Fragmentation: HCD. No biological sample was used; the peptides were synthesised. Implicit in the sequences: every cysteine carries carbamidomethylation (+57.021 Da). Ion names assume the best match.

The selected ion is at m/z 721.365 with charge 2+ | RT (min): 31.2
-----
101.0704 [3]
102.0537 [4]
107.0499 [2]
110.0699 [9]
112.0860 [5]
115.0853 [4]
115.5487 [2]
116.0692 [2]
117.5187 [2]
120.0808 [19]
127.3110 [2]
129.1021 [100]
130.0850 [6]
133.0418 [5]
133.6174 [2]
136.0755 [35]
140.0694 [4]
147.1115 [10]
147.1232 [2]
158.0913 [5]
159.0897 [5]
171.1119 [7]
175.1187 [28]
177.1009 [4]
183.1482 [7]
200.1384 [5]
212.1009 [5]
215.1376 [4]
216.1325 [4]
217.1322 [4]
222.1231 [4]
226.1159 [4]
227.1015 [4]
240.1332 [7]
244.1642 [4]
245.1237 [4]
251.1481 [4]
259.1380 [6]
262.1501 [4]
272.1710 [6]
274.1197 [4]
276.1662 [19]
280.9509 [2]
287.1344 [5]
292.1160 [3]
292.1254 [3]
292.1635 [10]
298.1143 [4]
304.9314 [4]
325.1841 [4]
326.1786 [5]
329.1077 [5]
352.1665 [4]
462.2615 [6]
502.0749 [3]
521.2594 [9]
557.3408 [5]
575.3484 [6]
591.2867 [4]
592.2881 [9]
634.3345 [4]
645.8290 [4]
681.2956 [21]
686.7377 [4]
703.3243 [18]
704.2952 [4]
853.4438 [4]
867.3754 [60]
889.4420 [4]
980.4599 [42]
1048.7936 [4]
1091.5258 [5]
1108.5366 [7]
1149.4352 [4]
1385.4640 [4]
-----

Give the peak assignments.
175.1187 is y1 +R, 262.1501 is y2 +S, 521.2594 is y5 +GTT, 681.2956 is y6 +C, 867.3754 is y7 +W, 980.4599 is y8 +I, 1108.5366 is y9 +K, 171.1119 is b2 +LG, 575.3484 is b5 +YKI, 158.0913 is y1-NH3, 245.1237 is y2-NH3, 1091.5258 is y9-NH3, 557.3408 is b5-H2O, 112.0860 is imm(R-NH3), 133.0418 is imm(C(cam)), 136.0755 is imm(Y), 159.0897 is imm(W)

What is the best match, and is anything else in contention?
1. LGYKIWCGTTSR - 99%

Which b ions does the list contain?
b2 and b5.

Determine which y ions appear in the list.
y1, y2, y5, y6, y7, y8 and y9.

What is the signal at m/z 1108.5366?
m/z 1108.5366: y9, the last 9 residues (KIWCGTTSR), charge 1+.